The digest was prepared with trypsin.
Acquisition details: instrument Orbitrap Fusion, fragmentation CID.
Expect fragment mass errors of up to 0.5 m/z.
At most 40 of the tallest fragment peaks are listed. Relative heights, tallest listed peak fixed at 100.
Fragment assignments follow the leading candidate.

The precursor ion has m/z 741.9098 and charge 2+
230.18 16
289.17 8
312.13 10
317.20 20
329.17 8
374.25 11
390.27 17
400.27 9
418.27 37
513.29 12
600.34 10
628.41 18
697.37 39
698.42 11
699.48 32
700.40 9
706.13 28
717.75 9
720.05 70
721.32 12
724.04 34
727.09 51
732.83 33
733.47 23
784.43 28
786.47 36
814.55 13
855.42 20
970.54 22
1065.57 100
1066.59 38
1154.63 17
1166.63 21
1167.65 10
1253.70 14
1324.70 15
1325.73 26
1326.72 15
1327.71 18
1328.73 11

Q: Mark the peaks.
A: y11 1065.57, y7 697.37, y11 isotope 1066.59, b2 418.27, b6 786.47, parent-H2O++ 732.83, b5 699.48, y8 784.43, b8 970.54, y12 1166.63, b1 317.20, y9 855.42, b4 628.41, a2 390.27, b10 1154.63, y5 513.29, y7 isotope 698.42, y6 600.34, y3-NH3 312.13, y12 isotope 1167.65, b5 isotope 700.40, b2-H2O 400.27, y3 329.17, a1 289.17

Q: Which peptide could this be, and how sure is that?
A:
- (tmt)-STPLASPSPSPGR - 99%

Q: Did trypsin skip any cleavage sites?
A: Zero.